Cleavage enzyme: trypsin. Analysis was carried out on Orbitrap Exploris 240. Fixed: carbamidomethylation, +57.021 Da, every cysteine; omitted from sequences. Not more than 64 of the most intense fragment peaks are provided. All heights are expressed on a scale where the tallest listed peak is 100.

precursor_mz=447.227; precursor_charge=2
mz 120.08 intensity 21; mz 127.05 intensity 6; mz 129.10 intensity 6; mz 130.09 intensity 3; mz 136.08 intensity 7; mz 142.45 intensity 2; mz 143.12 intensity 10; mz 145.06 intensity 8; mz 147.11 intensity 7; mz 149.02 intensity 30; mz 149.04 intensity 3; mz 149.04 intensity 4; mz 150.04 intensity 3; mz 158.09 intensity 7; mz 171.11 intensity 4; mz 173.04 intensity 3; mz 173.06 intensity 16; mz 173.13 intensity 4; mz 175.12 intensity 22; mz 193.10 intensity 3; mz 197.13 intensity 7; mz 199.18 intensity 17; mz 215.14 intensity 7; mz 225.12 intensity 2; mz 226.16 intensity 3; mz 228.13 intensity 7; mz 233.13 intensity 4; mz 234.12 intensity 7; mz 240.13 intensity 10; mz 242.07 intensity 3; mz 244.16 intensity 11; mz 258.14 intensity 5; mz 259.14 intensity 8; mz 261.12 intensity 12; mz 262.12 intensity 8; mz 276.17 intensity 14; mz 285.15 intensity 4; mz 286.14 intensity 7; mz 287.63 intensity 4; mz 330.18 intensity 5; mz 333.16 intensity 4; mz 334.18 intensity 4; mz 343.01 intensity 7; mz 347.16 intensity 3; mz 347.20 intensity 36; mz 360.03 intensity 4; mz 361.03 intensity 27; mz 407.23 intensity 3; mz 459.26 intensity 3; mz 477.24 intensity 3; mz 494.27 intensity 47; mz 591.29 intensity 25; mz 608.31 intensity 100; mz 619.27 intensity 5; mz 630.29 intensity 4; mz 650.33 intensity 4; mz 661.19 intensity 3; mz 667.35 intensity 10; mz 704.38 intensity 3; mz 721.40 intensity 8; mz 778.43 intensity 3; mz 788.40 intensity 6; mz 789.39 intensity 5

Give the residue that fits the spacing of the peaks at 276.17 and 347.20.
The separation is 71.03, consistent with alanine (A) at residue mass 71.04.

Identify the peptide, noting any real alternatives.
DGLNFATR
Confidence: near certain

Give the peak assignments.
mz,ion
608.31,y5+
494.27,y4+
347.20,y3+
591.29,y5-NH3+
175.12,y1+
120.08,imm F
173.06,b2+
276.17,y2+
143.12,GL-CO internal
721.40,y6+
145.06,a2+
262.12,NF internal
259.14,y2-NH3+
234.12,NF-CO internal
286.14,b3+
228.13,LN internal
158.09,y1-NH3+
330.18,y3-NH3+
258.14,a3+
333.16,NFA internal
171.11,GL internal
285.15,GLN internal
778.43,y7+
704.38,y6-NH3+

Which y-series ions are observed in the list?
y1, y2, y3, y4, y5, y6 and y7.

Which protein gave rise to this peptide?
Peroxidase (OLEA9_A080479, A0A8S0PG50), residues 180 to 187 (other genes whose proteins hold it: 4).

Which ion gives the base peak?
mz=608.31; ion=y5+; description=the last 5 residues (NFATR), charge 1+

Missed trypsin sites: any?
There are none.